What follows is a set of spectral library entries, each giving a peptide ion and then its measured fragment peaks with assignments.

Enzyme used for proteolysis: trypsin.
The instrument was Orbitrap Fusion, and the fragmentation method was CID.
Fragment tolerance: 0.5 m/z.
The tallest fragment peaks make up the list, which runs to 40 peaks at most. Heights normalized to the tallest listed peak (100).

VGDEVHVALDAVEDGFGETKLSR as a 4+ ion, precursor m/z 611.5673
355.1, 36; 356.2, 37; 357.1, 35; 497.9, 58 y9 2+; 518.5, 31 b10 2+; 546.5, 23; 553.9, 51 b11 2+; 555.4, 70 y10 2+
556.5, 19; 572.4, 14; 576.5, 18; 591.0, 13; 594.1, 52; 598.1, 13; 600.2, 22; 603.0, 27 y17 3+ or b12 2+
619.9, 26 y11 2+; 621.2, 14; 669.5, 87 y12 2+; 682.0, 24 y19 3+; 700.1, 38; 705.0, 38 y13 2+; 708.2, 14; 715.2, 21
725.4, 19 b14 2+; 762.8, 78 y14 2+; 763.6, 66; 764.5, 15; 776.6, 13; 782.2, 84 y22 3+; 782.8, 100; 788.7, 20
790.5, 16 y7; 820.0, 16; 821.4, 13; 850.5, 13; 854.5, 16 y16 2+; 963.6, 13 y18-H2O 2+; 1106.6, 16 b11; 1107.5, 15
Estimated probability: 0.99

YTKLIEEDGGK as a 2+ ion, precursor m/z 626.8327
261.1, 18 y3; 393.3, 17 b3; 425.3, 14; 481.1, 19; 488.2, 20 b4-H2O; 494.9, 62 y9 2+; 505.2, 16 y5; 506.2, 41 b4
507.3, 11 b4 13C; 528.0, 20; 540.8, 14; 545.7, 13; 570.6, 17; 574.8, 12; 581.0, 26; 591.5, 15
595.2, 19; 596.2, 13; 597.3, 13; 607.5, 12; 608.4, 20; 609.3, 70; 612.5, 21; 615.5, 13
616.4, 18; 617.9, 64 prec-H2O 2+; 618.8, 25; 619.6, 21; 688.4, 13; 691.3, 16; 747.4, 82 y7; 748.3, 59
853.3, 15; 854.5, 15; 860.4, 100 y8; 861.3, 24 y8 13C; 877.7, 16; 982.6, 20; 988.5, 24 y9; 992.5, 16 b8
Estimated probability: 0.99